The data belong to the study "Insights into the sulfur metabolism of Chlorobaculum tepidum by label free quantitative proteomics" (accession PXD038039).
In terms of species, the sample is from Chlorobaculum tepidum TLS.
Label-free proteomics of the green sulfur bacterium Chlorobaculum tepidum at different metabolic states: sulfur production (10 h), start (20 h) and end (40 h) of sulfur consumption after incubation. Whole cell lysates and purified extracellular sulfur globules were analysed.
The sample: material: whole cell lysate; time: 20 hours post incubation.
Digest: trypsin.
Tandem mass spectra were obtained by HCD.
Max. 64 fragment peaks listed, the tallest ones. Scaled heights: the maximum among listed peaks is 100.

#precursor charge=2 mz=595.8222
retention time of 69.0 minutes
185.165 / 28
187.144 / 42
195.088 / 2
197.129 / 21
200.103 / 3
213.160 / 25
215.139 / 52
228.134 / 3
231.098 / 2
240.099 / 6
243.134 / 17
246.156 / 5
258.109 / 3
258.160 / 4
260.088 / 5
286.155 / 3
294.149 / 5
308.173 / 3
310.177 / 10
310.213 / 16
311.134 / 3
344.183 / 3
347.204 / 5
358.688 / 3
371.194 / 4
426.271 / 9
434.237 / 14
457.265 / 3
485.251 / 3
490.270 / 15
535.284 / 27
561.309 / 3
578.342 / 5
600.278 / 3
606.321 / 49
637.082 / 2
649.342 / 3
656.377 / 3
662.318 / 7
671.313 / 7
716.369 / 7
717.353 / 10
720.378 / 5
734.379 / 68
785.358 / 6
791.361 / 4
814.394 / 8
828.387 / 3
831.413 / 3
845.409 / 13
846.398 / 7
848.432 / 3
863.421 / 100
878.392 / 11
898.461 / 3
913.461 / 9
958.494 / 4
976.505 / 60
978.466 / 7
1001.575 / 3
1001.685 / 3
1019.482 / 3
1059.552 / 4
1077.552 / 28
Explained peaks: [(246.156, "y2"), (347.204, "y3"), (434.237, "y4"), (535.284, "y5"), (606.321, "y6"), (734.379, "y7"), (863.421, "y8"), (976.505, "y9"), (1077.552, "y10"), (215.139, "b2"), (457.265, "b4"), (716.369, "y7-H2O"), (717.353, "y7-NH3"), (358.688, "y7-H2O^2"), (845.409, "y8-H2O"), (846.398, "y8-NH3"), (958.494, "y9-H2O"), (1059.552, "y10-H2O"), (197.129, "b2-H2O"), (310.213, "b3-H2O"), (187.144, "a2"), (200.103, "int(QA)"), (240.099, "int(EQ-H2O)"), (243.134, "int(IE)"), (258.109, "int(EQ)"), (344.183, "int(TIE)"), (371.194, "int(IEQ)")]
Top candidate: ITIEQATSTAR
P(correct): 0.99
Calculated monoisotopic mass: 1189.6303 Da
Bonds covered: 9 of 10
Protein match: LPS-assembly protein LptD central domain-containing protein (CT0523, Q8KF09)
Position in protein: 130-140
Precursor neutral mass: 1189.630 Da
Probably mixed in: VLVSEGDPVM(ox)K, charge 2, m/z 595.31; its peaks: b2 213.160, y2 294.149, y4 490.270, y6 662.318, y7 791.361, y8 878.392